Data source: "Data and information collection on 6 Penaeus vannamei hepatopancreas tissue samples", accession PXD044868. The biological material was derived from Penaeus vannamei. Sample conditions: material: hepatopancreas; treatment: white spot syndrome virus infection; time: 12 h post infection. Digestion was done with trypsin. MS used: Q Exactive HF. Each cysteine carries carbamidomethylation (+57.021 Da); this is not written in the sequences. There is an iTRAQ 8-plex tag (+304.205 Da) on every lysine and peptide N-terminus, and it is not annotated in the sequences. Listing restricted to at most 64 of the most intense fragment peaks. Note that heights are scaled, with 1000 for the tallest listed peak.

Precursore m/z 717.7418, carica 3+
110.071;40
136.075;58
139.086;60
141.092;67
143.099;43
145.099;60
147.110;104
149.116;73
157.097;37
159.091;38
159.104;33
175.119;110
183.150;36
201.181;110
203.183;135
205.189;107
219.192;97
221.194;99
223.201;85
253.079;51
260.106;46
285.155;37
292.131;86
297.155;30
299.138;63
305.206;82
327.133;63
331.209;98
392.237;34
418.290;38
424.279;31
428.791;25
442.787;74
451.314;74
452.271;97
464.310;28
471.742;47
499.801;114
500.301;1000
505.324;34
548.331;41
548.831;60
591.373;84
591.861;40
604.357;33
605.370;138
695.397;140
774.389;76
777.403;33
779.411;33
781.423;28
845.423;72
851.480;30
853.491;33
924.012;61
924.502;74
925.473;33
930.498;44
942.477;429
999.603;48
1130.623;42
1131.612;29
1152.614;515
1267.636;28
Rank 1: FKDPLPAGAWEGVR
Confidence: 99%
PTMs: only the fixed ones; Chemical formula: C86[13C]14H155N25[15N]2O25; Calculated monoisotopic mass: 2150.2098 Da; Precursor mass error: -2.9 ppm; Bond coverage: 8 of 13; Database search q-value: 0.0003; Precursor neutral mass: 2150.204 Da
Annotation:
175.119  y1
331.209  y3
774.389  y7
845.423  y8
942.477  y9
471.742  y9^2
1152.614  y11
1267.636  y12
442.787  b2^2
999.603  b3
500.301  b3^2
548.831  b4^2
605.370  b5^2
424.279  a1
157.097  internal GV
297.155  internal PAGA
548.331  internal KD
159.091  imm(W)